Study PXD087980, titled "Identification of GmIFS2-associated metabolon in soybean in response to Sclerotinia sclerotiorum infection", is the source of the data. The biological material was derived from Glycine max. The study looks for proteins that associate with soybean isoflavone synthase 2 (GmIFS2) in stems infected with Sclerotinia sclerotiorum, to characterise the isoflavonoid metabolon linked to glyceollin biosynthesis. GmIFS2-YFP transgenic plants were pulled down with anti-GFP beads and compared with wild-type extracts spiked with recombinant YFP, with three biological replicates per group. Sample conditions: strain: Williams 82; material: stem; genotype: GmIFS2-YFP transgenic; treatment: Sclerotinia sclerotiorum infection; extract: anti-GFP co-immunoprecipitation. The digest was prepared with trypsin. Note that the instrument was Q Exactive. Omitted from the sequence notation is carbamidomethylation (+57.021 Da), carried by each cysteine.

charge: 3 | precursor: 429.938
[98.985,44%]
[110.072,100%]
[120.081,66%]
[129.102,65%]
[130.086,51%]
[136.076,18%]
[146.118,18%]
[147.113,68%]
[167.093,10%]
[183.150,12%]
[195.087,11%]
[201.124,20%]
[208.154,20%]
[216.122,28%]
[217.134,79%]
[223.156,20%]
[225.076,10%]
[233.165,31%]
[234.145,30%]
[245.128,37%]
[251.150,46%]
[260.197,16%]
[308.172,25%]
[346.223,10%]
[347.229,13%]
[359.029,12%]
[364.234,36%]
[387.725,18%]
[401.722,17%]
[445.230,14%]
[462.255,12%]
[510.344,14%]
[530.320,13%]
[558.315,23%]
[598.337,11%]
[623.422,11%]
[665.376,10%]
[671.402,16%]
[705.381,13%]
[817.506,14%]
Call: LPFIGHLHLLK
Confidence: high
Alternatives: none
Molecular formula: C64H102N16O12; Calculated monoisotopic mass: 1286.7863 Da; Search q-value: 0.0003
Ions assigned: {"y1 +K": 147.113, "y2 +L": 260.197, "y4 +HL": 510.344, "y5 +L": 623.422, "y7 +GH": 817.506, "b6": 665.376, "y1-18": 129.102, "y1-17": 130.086, "a2": 183.150, "internal IGH": 308.172, "internal GHLH": 445.230, "imm H": 110.072, "imm F": 120.081}
Another precursor seems to contribute: LLHYALIDLSK, 3+, precursor 429.26. Ions: y2 234.145, y3 347.229, b3 364.234, y4 462.255, b5 598.337